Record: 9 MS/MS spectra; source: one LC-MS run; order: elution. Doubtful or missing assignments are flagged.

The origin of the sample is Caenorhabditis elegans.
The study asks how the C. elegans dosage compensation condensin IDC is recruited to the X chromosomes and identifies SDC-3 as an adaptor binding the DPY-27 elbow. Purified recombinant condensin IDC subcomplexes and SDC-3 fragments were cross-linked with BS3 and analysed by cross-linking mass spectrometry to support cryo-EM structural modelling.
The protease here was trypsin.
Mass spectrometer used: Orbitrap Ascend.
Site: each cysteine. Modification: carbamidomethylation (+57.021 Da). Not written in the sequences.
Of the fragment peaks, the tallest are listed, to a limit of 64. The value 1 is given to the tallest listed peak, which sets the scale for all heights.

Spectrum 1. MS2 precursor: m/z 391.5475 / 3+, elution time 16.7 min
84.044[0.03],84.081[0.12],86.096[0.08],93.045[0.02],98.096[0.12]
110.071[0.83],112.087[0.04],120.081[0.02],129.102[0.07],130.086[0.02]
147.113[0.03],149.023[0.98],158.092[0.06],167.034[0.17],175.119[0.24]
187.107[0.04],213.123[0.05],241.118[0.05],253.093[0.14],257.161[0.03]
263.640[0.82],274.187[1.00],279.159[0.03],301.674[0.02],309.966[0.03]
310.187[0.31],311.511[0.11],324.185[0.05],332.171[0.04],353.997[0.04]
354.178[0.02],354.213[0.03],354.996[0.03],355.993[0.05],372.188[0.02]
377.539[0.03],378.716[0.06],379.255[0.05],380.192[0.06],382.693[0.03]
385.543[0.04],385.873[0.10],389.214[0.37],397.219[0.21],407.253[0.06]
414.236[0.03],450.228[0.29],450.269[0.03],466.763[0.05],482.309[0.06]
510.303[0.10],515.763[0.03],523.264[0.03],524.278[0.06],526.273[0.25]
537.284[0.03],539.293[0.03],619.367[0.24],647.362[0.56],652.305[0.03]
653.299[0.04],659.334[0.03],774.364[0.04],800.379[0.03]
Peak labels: 274.187 (y2), 110.071 (immonium H), 263.640 (y4(2+)), 647.362 (b5), 389.214 (y3), 450.228 (b7(2+)), 526.273 (y4), 175.119 (y1), 619.367 (a5), 397.219 (b3), 253.093 (int(HD)), 98.096 (a1), 311.511 (y7(3+)), 510.303 (b4), 385.873 (precursor-NH3(3+)), 86.096 (immonium L/I), 524.278 (y8(2+)), 482.309 (a4), 158.092 (y1-NH3), 380.192 (b3-NH3), 407.253 (int(RLH)), 213.123 (a2), 324.185 (b5(2+)), 241.118 (b2), 466.763 (y7(2+)), 385.543 (precursor-H2O(3+)), 112.087 (immonium R-NH3), 332.171 (y5(2+)), 515.763 (y8-NH3(2+)), 257.161 (y2-NH3), 372.188 (y3-NH3)
Sequence: (+26)-VDRLHHDVR [probable]
PTMs: an acetaldehyde adduct on the N-terminus
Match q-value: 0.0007
From protein: Condensin complex subunit dpy-26 (dpy-26, G5EGE9)
Location: 112-120
Neutral mass: 1171.621 Da

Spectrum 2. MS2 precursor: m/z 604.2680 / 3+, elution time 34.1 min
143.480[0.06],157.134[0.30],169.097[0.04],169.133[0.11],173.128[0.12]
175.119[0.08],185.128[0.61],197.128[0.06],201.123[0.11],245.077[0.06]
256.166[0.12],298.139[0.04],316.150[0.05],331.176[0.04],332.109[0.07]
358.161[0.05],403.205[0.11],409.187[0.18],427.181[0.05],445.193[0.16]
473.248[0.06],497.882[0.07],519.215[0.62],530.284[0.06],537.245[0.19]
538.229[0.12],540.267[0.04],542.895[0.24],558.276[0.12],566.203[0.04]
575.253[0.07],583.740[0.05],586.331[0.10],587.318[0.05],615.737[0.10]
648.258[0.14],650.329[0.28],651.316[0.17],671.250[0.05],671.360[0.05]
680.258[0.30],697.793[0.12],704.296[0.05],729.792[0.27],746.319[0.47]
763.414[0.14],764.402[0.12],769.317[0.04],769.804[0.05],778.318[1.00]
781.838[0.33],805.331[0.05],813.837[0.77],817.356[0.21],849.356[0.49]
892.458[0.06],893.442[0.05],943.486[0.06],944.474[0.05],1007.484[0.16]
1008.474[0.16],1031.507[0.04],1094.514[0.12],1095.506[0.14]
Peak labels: 778.318 (y13(2+)), 813.837 (y14(2+)), 519.215 (y13(3+)), 185.128 (b2), 849.356 (y15(2+)), 746.319 (y13-CH4SO(2+)), 781.838 (y14-CH4SO(2+)), 157.134 (a2), 680.258 (y11(2+)), 729.792 (y12(2+)), 542.895 (y14(3+)), 817.356 (y15-CH4SO(2+)), 648.258 (y11-CH4SO(2+)), 697.793 (y12-CH4SO(2+)), 256.166 (b3), 169.133 (int(PV-CO)), 403.205 (y3), 615.737 (y10(2+)), 175.119 (y1), 575.253 (y5), 197.128 (int(PV)), 769.804 (y13-NH3(2+)), 805.331 (y14-NH3(2+)), 704.296 (y6), 583.740 (y10-CH4SO(2+)), 671.250 (y11-H2O(2+)), 769.317 (y13-H2O(2+)), 169.097 (int(AP)), 566.203 (y9(2+))
Sequence: LAAPVEVEEM(ox)EGDNNR with a sodium ion in place of a proton (+21.982 Da) (unlocalised) [probable]
From protein: Condensin complex subunit dpy-26 (dpy-26, G5EGE9)
Location: 665-680
Neutral mass: 1809.782 Da

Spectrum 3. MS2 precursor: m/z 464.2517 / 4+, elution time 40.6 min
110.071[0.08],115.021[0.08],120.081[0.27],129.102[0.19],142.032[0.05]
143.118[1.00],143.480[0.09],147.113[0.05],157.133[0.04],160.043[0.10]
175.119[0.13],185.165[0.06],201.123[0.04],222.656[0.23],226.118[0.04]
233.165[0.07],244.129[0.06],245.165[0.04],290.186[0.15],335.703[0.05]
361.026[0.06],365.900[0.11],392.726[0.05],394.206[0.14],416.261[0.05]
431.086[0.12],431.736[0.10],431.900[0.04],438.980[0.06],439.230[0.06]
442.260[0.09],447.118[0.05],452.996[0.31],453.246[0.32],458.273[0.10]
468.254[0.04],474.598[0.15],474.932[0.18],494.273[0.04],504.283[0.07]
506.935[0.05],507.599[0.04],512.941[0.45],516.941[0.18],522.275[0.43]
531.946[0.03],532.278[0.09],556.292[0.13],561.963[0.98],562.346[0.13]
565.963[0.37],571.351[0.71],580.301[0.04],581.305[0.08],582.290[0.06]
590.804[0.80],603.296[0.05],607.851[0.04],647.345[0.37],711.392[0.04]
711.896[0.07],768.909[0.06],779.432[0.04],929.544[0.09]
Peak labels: nothing assigned
Sequence: none found
Neutral mass: 1852.978 Da

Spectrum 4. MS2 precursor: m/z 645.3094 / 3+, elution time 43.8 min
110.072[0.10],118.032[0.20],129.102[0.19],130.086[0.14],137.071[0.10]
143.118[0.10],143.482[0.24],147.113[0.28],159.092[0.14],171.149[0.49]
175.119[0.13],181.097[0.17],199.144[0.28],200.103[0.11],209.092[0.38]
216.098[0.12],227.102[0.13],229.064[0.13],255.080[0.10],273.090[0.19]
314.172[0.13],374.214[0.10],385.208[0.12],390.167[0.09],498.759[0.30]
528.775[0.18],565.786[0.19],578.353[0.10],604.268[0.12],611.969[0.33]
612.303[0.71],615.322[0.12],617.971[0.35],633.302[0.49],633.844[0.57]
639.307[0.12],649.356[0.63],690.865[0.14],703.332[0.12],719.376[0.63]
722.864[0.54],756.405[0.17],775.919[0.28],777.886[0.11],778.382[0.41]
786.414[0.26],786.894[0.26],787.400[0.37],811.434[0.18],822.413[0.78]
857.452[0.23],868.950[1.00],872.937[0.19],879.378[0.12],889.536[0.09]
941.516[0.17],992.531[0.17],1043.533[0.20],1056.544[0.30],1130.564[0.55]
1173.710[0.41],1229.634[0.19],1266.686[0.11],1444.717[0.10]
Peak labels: 822.413 (y14(2+)), 649.356 (y5), 1130.564 (y9), 722.864 (y12(2+)), 778.382 (y13-NH3(2+)), 787.400 (y13(2+)+i), 147.113 (y1), 786.414 (y6), 786.894 (y13(2+)), 857.452 (y7), 1043.533 (y8), 273.090 (b2-H2O), 1229.634 (y10), 872.937 (y15(2+)), 565.786 (y9(2+)), 129.102 (y1-H2O), 130.086 (y1-NH3), 159.092 (immonium W), 227.102 (b2-CH4SO), 639.307 (precursor-H2O(3+)), 615.322 (y10(2+)), 777.886 (y13-H2O(2+)), 110.072 (immonium H), 1444.717 (y12), 390.167 (int(PEY))
Sequence: (ac)-M(ox)TAQSQVSWAHPEYIK [probable]
PTMs: acetylation on the N-terminus and oxidation on M1
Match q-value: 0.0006
From protein: Zinc finger protein sdc-3 (sdc-3, P34706)
Location: 1964-1979
Neutral mass: 1932.906 Da

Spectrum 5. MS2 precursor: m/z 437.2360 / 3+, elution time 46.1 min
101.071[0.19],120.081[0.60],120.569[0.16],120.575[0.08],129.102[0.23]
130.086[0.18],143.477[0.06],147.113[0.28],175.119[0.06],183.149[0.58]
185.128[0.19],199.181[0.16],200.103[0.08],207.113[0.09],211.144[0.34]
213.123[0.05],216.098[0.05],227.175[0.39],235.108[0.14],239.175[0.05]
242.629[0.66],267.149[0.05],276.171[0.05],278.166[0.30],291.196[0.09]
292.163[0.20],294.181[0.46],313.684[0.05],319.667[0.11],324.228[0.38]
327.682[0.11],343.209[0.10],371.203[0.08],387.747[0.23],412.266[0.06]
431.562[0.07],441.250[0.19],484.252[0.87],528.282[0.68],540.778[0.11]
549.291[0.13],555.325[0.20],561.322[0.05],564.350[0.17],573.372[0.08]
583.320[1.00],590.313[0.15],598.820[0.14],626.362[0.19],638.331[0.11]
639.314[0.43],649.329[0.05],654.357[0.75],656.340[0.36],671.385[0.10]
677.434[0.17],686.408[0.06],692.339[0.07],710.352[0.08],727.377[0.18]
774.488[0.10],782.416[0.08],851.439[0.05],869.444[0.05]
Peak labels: 583.320 (b5), 484.252 (b4), 654.357 (b6), 528.282 (y4), 242.629 (b4(2+)), 120.081 (immonium F), 294.181 (y2), 639.314 (y5-NH3), 656.340 (y5), 147.113 (y1), 129.102 (y1-H2O), 292.163 (b5(2+)), 555.325 (a5), 101.071 (immonium Q), 185.128 (a2), 441.250 (y3), 626.362 (a6), 130.086 (y1-NH3), 727.377 (y6), 590.313 (y10-NH3(2+)), 598.820 (y10(2+)), 235.108 (int(SF)), 549.291 (y9(2+)), 638.331 (y5-H2O), 327.682 (b6(2+)), 319.667 (y5-H2O(2+)), 540.778 (y9-NH3(2+)), 207.113 (int(SF-CO)), 710.352 (y6-NH3), 371.203 (int(VRD)), 782.416 (b7), 200.103 (int(AQ)), 431.562 (precursor-NH3(3+)), 216.098 (int(QS)), 276.171 (y2-H2O), 851.439 (b8-H2O), 869.444 (b8), 213.123 (b2)
Sequence: (ac)-AVRDVAQSFFK [probable]
PTMs: acetylation on the N-terminus
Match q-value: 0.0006
From protein: Condensin complex subunit 1 (dpy-28, Q9U2M1)
Location: 1252-1262
Neutral mass: 1308.686 Da

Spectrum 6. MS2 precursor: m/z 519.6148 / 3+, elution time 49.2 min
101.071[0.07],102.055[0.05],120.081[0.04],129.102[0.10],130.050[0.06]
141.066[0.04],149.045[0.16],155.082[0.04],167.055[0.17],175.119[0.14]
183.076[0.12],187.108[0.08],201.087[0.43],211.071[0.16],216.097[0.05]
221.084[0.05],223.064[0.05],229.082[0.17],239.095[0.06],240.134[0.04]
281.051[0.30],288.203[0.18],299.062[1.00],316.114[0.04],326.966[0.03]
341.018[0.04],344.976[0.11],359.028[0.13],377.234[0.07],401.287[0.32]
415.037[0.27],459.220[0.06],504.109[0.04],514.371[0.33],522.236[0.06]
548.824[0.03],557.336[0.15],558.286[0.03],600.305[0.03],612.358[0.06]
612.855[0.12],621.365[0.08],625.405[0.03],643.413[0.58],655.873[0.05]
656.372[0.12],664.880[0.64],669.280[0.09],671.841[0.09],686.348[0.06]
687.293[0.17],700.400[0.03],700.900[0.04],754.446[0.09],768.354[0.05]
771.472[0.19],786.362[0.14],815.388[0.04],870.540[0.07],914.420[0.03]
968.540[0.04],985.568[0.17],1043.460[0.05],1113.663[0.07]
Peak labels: 664.880 (y11(2+)), 643.413 (y5), 201.087 (a2), 514.371 (y4), 401.287 (y3), 771.472 (y6), 288.203 (y2), 985.568 (y8), 229.082 (b2), 687.293 (b6), 211.071 (b2-H2O), 557.336 (y9(2+)), 786.362 (b7), 175.119 (y1), 656.372 (y11-NH3(2+)), 612.855 (y10-NH3(2+)), 754.446 (y6-NH3), 669.280 (b6-H2O), 621.365 (y10(2+)), 101.071 (immonium Q), 377.234 (y6-H2O(2+)), 1113.663 (y9), 870.540 (y7), 130.050 (a1), 612.358 (y10-H2O(2+)), 522.236 (b9(2+)), 459.220 (int(SQKD)), 655.873 (y11-H2O(2+)), 1043.460 (b9), 768.354 (b7-H2O), 216.097 (int(SQ)), 102.055 (immonium E), 968.540 (y8-NH3), 316.114 (b3), 700.900 (y12(2+)+i), 700.400 (y12(2+)), 914.420 (b8), 548.824 (y9-NH3(2+)), 625.405 (y5-H2O)
Sequence: (ac)-DASQKDVQELLLR [probable]
PTMs: acetylation on the N-terminus
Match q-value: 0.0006
From protein: Chromosome condensation protein dpy-27 (dpy-27, P48996)
Location: 212-224
Neutral mass: 1555.823 Da

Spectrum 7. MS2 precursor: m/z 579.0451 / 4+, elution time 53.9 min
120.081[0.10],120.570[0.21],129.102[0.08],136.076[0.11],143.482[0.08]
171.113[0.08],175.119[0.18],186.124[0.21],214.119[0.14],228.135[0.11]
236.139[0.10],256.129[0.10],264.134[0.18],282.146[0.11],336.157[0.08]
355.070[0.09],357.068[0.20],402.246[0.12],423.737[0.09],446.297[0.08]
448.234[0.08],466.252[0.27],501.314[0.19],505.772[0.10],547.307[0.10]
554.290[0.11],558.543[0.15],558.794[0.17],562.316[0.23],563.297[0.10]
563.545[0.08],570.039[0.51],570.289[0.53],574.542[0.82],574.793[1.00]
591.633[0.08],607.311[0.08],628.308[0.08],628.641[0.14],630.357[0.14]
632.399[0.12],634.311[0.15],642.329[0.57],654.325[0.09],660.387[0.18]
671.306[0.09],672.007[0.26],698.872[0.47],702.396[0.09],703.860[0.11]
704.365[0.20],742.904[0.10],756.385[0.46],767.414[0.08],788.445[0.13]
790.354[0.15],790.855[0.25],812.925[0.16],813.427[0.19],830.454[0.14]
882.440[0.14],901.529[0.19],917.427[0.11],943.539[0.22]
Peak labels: 574.793 (precursor-NH3(4+)), 574.542 (precursor-H2O(4+)), 642.329 (y10(2+)), 698.872 (y11(2+)), 756.385 (y12(2+)), 466.252 (y11(3+)), 672.007 (y16(3+)), 562.316 (y9(2+)), 186.124 (int(VN-CO)), 813.427 (y13(2+)+i), 501.314 (y4), 175.119 (y1), 812.925 (y13(2+)), 634.311 (y15(3+)), 630.357 (y5), 214.119 (int(VN)), 882.440 (y7), 402.246 (y3), 282.146 (b2-H2O), 228.135 (int(NI)), 917.427 (b7), 505.772 (y8(2+)), 671.306 (b5-H2O), 336.157 (b5-H2O(2+)), 767.414 (y6)
Sequence: (ac)-EKIEM(ox)LDLCLKDHEVNIR [uncertain]; EK(ac)IEM(ox)LDLCLKDHEVNIR [outside chance]
Neutral mass: 2312.151 Da

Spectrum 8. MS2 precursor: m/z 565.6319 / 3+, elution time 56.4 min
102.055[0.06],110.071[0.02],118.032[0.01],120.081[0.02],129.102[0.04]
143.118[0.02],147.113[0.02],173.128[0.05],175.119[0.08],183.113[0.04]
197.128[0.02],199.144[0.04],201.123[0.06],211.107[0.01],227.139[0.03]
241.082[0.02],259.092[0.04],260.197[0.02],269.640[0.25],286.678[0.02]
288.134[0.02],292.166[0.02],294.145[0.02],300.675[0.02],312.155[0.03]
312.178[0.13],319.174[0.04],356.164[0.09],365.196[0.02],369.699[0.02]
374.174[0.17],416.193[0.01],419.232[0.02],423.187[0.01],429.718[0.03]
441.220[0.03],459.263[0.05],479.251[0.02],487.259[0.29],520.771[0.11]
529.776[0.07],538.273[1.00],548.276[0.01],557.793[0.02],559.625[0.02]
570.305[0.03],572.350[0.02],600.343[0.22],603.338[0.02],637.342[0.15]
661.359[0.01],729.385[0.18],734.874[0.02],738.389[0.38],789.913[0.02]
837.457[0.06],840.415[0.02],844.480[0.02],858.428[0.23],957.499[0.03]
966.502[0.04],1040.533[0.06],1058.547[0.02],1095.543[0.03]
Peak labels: 538.273 (y4), 738.389 (y6), 487.259 (b4), 269.640 (y4(2+)), 858.428 (b7), 600.343 (b5), 729.385 (b6), 374.174 (b3), 637.342 (y5), 312.178 (y2), 356.164 (b3-H2O), 175.119 (y1), 102.055 (immonium E), 201.123 (int(VT)), 837.457 (y7), 1040.533 (b9-H2O), 173.128 (int(VT-CO)), 459.263 (a4), 259.092 (int(EE)), 319.174 (y5(2+)), 183.113 (int(VT-H2O)), 199.144 (a2), 966.502 (y8), 957.499 (b8), 1095.543 (y9), 441.220 (y3), 227.139 (b2), 241.082 (int(EE-H2O)), 734.874 (y12(2+)), 840.415 (b7-H2O), 559.625 (precursor-H2O(3+)), 369.699 (y6(2+)), 1058.547 (b9), 572.350 (a5), 419.232 (y7(2+)), 197.128 (int(VP)), 110.071 (immonium H), 548.276 (y9(2+)), 661.359 (y11(2+))
Sequence: (+26)-LSM(ox)IIEEVTVPEHR [probable]
PTMs: an acetaldehyde adduct on the N-terminus and oxidation on M3
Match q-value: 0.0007
From protein: Condensin complex subunit capg-1 (capg-1, G5EFJ4)
Location: 140-153
Neutral mass: 1693.874 Da

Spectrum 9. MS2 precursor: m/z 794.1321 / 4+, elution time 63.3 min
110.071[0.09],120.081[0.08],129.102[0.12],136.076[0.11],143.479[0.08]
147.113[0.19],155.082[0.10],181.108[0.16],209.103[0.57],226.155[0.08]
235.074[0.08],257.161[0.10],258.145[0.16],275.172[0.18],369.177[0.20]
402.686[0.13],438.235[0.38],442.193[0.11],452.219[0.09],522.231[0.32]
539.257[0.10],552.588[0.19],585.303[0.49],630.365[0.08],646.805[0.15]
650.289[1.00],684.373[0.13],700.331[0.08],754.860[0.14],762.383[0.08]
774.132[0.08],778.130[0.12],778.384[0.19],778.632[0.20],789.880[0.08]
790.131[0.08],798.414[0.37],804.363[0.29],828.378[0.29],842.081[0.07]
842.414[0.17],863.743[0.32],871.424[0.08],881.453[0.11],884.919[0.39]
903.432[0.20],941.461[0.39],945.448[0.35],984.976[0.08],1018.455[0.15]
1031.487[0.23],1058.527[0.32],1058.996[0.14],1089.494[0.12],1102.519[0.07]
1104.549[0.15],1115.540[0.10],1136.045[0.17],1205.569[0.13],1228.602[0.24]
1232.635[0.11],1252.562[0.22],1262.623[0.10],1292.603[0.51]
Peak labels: 650.289 (b6), 209.103 (b2), 1292.603 (y10), 585.303 (y4), 884.919 (b16(2+)), 941.461 (b17(2+)), 438.235 (y3), 798.414 (y6), 863.743 (b23(3+)), 522.231 (b5), 804.363 (b8), 828.378 (b15(2+)), 1252.562 (b12), 903.432 (b9), 369.177 (int(PGVD)), 778.632 (precursor-CH4SO(4+)+2i), 778.384 (precursor-CH4SO(4+)+i), 147.113 (y1), 552.588 (b15(3+)), 275.172 (y2), 842.414 (y21(3+)+i), 1136.045 (y18(2+)), 181.108 (a2), 258.145 (y2-NH3), 646.805 (y10(2+)), 1018.455 (b10), 754.860 (b14(2+)), 402.686 (b8(2+)), 1205.569 (y9), 684.373 (y5), 778.130 (precursor-CH4SO(4+)), 129.102 (y1-H2O), 1089.494 (b11), 442.193 (int(PTDQ)), 136.076 (immonium Y), 155.082 (int(PG)), 1262.623 (y21(2+)), 257.161 (y2-H2O), 452.219 (b9(2+)), 110.071 (immonium H), 789.880 (precursor-NH3(4+)), 984.976 (b18(2+)), 120.081 (immonium F), 790.131 (precursor-NH3(4+)+i), 842.081 (y21(3+))
Sequence: HAPTDQPGVDAYKQM(ox)LISM(diox)LMNVFYQK [uncertain]; HAPTDQPGVDAYKQM(ox)LISMLM(diox)NVFYQK [uncertain]
From protein: Condensin complex subunit capg-1 (capg-1, G5EFJ4)
Location: 584-610
Neutral mass: 3172.499 Da